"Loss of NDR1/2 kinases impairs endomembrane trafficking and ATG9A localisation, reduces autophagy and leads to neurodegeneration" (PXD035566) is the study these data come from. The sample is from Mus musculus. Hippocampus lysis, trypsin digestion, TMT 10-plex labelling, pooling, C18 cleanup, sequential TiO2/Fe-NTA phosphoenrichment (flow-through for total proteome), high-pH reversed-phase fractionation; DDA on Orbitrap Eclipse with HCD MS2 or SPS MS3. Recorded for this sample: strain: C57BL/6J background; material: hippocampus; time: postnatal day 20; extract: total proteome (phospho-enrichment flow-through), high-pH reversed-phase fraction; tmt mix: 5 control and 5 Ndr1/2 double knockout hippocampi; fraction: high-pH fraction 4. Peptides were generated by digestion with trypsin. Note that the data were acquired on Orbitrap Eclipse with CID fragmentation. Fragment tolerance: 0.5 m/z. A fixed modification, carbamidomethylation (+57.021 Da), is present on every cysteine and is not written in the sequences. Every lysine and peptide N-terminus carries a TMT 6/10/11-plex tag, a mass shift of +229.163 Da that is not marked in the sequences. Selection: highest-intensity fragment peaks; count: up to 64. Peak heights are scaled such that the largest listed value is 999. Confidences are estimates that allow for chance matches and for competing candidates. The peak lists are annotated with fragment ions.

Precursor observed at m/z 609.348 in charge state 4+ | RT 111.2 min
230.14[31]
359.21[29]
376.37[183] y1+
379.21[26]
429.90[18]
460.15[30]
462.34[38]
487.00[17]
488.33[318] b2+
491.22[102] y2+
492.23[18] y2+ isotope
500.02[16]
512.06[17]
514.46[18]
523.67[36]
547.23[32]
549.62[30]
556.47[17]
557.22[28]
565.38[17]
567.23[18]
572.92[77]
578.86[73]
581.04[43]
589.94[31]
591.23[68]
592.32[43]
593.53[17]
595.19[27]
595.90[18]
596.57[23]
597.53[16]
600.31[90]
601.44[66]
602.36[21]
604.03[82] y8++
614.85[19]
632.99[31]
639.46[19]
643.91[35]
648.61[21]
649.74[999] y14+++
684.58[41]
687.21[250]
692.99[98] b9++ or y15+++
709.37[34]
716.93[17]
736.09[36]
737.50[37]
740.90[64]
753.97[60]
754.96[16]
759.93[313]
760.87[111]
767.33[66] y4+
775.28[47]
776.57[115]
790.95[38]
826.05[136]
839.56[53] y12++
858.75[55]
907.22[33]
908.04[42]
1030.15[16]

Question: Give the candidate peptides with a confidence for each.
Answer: EELRELNDRLAVYIDK, probability 99%